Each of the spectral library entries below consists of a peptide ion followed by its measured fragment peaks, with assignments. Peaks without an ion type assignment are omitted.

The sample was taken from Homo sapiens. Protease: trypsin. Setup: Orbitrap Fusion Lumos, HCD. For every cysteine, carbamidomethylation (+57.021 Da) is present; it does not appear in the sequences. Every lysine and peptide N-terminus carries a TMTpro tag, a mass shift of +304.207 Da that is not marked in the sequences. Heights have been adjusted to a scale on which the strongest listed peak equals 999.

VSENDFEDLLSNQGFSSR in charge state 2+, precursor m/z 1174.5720
mass_to_charge 175.12, intensity 142, ion y1;
mass_to_charge 305.21, intensity 347, ion cleaved tag;
mass_to_charge 376.29, intensity 311, ion a1;
mass_to_charge 404.28, intensity 880, ion b1;
mass_to_charge 491.32, intensity 158, ion b2;
mass_to_charge 496.25, intensity 113, ion y4;
mass_to_charge 620.36, intensity 227, ion b3;
mass_to_charge 681.33, intensity 116, ion y6;
mass_to_charge 795.37, intensity 130, ion y7;
mass_to_charge 849.43, intensity 643, ion b5;
mass_to_charge 882.40, intensity 390, ion y8;
mass_to_charge 995.49, intensity 266, ion y9;
mass_to_charge 1108.57, intensity 999, ion y10;
mass_to_charge 1125.54, intensity 184, ion b7;
mass_to_charge 1166.07, intensity 406, ion precursor-NH3^2;
mass_to_charge 1166.56, intensity 695, ion precursor-NH3^2 iso1;
mass_to_charge 1223.60, intensity 147, ion y11;
mass_to_charge 1240.56, intensity 537, ion b8;
mass_to_charge 1353.65, intensity 229, ion b9;
mass_to_charge 1354.65, intensity 319, ion b9 iso1;
mass_to_charge 1499.71, intensity 563, ion y13;
mass_to_charge 1500.71, intensity 807, ion y13 iso1;
mass_to_charge 1614.74, intensity 121, ion y14;
mass_to_charge 1944.84, intensity 161, ion y17
Confidence in the match: 0.99

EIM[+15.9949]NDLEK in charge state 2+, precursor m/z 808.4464
mass_to_charge 305.21, intensity 54, ion cleaved tag;
mass_to_charge 406.26, intensity 33, ion a1;
mass_to_charge 434.26, intensity 180, ion b1;
mass_to_charge 451.32, intensity 145, ion y1;
mass_to_charge 519.35, intensity 104, ion a2;
mass_to_charge 547.34, intensity 84, ion b2;
mass_to_charge 580.36, intensity 52, ion y2;
mass_to_charge 630.38, intensity 28, ion b3-CH4SO;
mass_to_charge 693.45, intensity 127, ion y3;
mass_to_charge 694.38, intensity 17, ion b3;
mass_to_charge 744.42, intensity 26, ion b4-CH4SO;
mass_to_charge 776.45, intensity 999, ion precursor-CH4SO^2;
mass_to_charge 799.44, intensity 25, ion precursor-H2O^2;
mass_to_charge 799.93, intensity 13, ion precursor-NH3^2;
mass_to_charge 859.45, intensity 133, ion b5-CH4SO;
mass_to_charge 922.52, intensity 59, ion y5;
mass_to_charge 923.45, intensity 66, ion b5;
mass_to_charge 972.53, intensity 45, ion b6-CH4SO;
mass_to_charge 1005.55, intensity 88, ion y6-CH4SO;
mass_to_charge 1036.53, intensity 28, ion b6;
mass_to_charge 1069.55, intensity 28, ion y6;
mass_to_charge 1101.57, intensity 80, ion b7-CH4SO;
mass_to_charge 1118.64, intensity 66, ion y7-CH4SO;
mass_to_charge 1165.57, intensity 31, ion b7;
mass_to_charge 1182.64, intensity 18, ion y7
Confidence in the match: 0.99

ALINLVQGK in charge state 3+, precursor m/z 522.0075
mass_to_charge 200.14, intensity 33, ion internal IN-CO;
mass_to_charge 226.16, intensity 31, ion y1^2;
mass_to_charge 228.13, intensity 85, ion internal IN;
mass_to_charge 254.67, intensity 32, ion y2^2;
mass_to_charge 305.21, intensity 69, ion cleaved tag;
mass_to_charge 310.19, intensity 44, ion y3-NH3^2;
mass_to_charge 348.26, intensity 29, ion a1;
mass_to_charge 376.25, intensity 163, ion b1;
mass_to_charge 451.32, intensity 184, ion y1;
mass_to_charge 489.34, intensity 399, ion b2;
mass_to_charge 508.34, intensity 374, ion y2;
mass_to_charge 602.42, intensity 287, ion b3;
mass_to_charge 618.39, intensity 92, ion y3-H2O;
mass_to_charge 619.37, intensity 194, ion y3-NH3;
mass_to_charge 636.40, intensity 371, ion y3;
mass_to_charge 688.47, intensity 28, ion a4;
mass_to_charge 716.46, intensity 999, ion b4;
mass_to_charge 735.47, intensity 76, ion y4;
mass_to_charge 801.55, intensity 35, ion a5;
mass_to_charge 829.55, intensity 333, ion b5;
mass_to_charge 900.62, intensity 22, ion a6;
mass_to_charge 928.62, intensity 25, ion b6
Confidence in the match: 0.99